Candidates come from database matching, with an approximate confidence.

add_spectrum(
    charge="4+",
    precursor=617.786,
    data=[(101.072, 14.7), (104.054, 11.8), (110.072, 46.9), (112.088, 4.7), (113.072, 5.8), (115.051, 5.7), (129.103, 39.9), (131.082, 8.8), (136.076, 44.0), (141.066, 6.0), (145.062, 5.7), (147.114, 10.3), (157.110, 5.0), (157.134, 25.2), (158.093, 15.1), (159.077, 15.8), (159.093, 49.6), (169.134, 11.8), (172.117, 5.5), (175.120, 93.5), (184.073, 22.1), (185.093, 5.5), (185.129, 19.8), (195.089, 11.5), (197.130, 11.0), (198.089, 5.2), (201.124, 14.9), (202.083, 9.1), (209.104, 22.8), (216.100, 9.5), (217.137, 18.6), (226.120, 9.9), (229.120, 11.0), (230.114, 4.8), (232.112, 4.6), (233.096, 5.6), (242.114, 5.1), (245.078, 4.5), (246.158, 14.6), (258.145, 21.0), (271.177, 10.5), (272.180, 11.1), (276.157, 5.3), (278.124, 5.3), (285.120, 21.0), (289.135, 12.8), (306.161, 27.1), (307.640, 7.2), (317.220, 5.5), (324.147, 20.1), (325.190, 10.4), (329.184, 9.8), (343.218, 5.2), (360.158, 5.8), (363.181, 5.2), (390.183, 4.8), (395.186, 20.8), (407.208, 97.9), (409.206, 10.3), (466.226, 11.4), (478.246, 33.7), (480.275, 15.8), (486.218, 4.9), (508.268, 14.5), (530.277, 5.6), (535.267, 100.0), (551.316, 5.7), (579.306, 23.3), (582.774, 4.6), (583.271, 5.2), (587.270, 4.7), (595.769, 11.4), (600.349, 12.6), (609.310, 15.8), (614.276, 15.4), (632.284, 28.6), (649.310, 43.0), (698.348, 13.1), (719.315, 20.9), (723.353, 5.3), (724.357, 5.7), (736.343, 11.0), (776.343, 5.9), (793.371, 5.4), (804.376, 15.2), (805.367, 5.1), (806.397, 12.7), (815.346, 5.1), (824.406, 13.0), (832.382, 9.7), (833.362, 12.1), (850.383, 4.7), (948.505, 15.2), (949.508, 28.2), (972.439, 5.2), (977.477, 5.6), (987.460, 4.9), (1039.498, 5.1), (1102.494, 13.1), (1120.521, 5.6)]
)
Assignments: 175.120 [y1 +R]; 306.161 [y2 +M]; 407.208 [y3 +T]; 478.246 [y4 +A]; 535.267 [y5 +G]; 649.310 [y6 +N]; 736.343 [y7 +S]; 793.371 [y8 +G]; 850.383 [y9 +G]; 185.129 [b2 +LA]; 508.268 [b4 +WH]; 579.306 [b5 +A]; 723.353 [b7 +SG]; 824.406 [b8 +T]; 1102.494 [b10 +YD]; 157.110 [y1-18]; 158.093 [y1-17]; 289.135 [y2-17]; 390.183 [y3-17]; 632.284 [y6-17]; 719.315 [y7-17]; 360.158 [y7-17(2+)]; 776.343 [y8-17]; 832.382 [y9-18]; 833.362 [y9-17]; 806.397 [b8-18]; 157.134 [a2]; 480.275 [a4]; 115.051 [int GG]; 131.082 [int AS-28]; 141.066 [int AS-18]; 145.062 [int SG]; 159.077 [int AS]; 184.073 [int SN-18]; 198.089 [int ASG-18]; 202.083 [int SN]; 209.104 [int HA]; 216.100 [int ASG]; 230.114 [int GAT]; 233.096 [int TM]; 258.145 [int KE]; 324.147 [int WH]; 395.186 [int AWH]; 104.054 [imm M]; 110.072 [imm H]; 112.088 [imm R-17]; 136.076 [imm Y]; 159.093 [imm W]
First choice: LAWHASGTYDKETGTGGSNGATMR
Certainty: confident
PTMs: none; Formula: C103H158N32O37S; Calculated mass: 2467.1186 Da; Bonds covered: 15 of 23; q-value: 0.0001; From protein: Cytochrome c peroxidase, mitochondrial (ccp-1, Q7SDV9); Species: Neurospora crassa

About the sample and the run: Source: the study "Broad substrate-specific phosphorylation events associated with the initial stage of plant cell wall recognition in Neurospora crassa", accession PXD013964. The biological source of the sample is Neurospora crassa. The sample: strain: FGSC 2489; genotype: wild type; medium: Vogel's salts, pre-grown on 2% sucrose; treatment: D-xylose; dose: 2 mM; time: 2 minute. The peptides come from proteins digested with trypsin. Data acquired on Q Exactive.